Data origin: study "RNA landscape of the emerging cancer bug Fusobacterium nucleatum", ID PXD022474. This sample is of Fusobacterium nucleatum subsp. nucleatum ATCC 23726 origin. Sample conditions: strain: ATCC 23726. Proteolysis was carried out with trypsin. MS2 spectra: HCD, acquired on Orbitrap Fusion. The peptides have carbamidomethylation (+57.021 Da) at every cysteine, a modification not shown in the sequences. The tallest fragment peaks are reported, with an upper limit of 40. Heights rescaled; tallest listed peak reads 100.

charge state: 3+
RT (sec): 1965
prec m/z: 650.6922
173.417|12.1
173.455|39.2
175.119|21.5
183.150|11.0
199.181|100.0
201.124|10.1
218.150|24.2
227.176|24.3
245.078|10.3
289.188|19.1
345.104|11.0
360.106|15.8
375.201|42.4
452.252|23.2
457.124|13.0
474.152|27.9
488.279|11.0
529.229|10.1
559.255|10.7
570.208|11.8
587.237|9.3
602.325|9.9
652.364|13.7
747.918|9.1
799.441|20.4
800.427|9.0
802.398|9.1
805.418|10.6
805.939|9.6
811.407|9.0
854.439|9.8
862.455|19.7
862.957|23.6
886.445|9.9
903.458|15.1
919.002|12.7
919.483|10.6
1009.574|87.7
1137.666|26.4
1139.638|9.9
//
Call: ILNDDEIKPIFSIYAAK
Conf.: very high
Mods: none
Calculated monoisotopic mass: 1949.0510 Da
Precursor error: +1.9 ppm
Bonds covered: 11 of 16
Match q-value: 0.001
From protein: Ribosome biogenesis GTPase YqeH (yqeH, A0A3P1VXX5)
Protein positions: 262-278
Organism: Fusobacterium nucleatum
Assigned peaks:
a2+ 199.181
y2-NH3+ 201.124
y2+ 218.150
b2+ 227.176
int DE 245.078
y3+ 289.188
int NDD 345.104
int DDE 360.106
y4+ 452.252
y6+ 652.364
y13++ 747.918
y7+ 799.441
y14++ 805.418
y15++ 862.455
y15++ iso1 862.957
y16++ 919.002
y9+ 1009.574
y10+ 1137.666